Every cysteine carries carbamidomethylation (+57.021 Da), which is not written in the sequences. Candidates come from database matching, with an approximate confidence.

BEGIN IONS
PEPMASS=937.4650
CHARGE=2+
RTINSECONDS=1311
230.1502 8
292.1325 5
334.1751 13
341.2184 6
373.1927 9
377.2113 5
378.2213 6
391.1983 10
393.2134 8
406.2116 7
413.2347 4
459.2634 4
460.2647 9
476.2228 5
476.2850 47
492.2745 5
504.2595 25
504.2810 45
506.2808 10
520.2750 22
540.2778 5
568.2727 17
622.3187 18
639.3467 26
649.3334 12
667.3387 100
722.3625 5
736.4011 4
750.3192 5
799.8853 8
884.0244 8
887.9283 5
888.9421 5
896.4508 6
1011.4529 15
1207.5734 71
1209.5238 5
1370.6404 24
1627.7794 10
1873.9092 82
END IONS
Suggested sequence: VFSGIYPVDSSDFEALK
Match confidence: high, 99%
Other contenders: none
Protein: Elongation factor 4 (lepA, B2UQX7)
Protein positions: 297-313
Organism: Akkermansia muciniphila
Observed mass: 1872.915 Da
Peptide ends: one end was not made by the enzyme
Residues whose order the peaks leave open: P7-V8, D12-K17
Peak annotations:
* 334.1751 = b3
* 373.1927 = b4-18
* 391.1983 = b4
* 476.2850 = a5
* 504.2810 = b5
* 639.3467 = a6
* 649.3334 = b6-18
* 667.3387 = b6
* 722.3625 = y6
* 887.9283 = y16^2+
* 896.4508 = y8
* 1011.4529 = y9
* 1207.5734 = y11
* 1370.6404 = y12
* 1627.7794 = y15
* 1873.9092 = p

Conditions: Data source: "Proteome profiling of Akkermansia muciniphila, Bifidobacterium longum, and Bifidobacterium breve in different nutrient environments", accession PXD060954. The biological material was derived from Akkermansia muciniphila ATCC BAA-835. Sample conditions: strain: ATCC BAA-835; treatment: monoculture; medium: BHI base medium; material: cell pellet; time: 24 h. Proteins were subjected to digestion with trypsin. The experiment used timsTOF Pro as its mass spectrometer.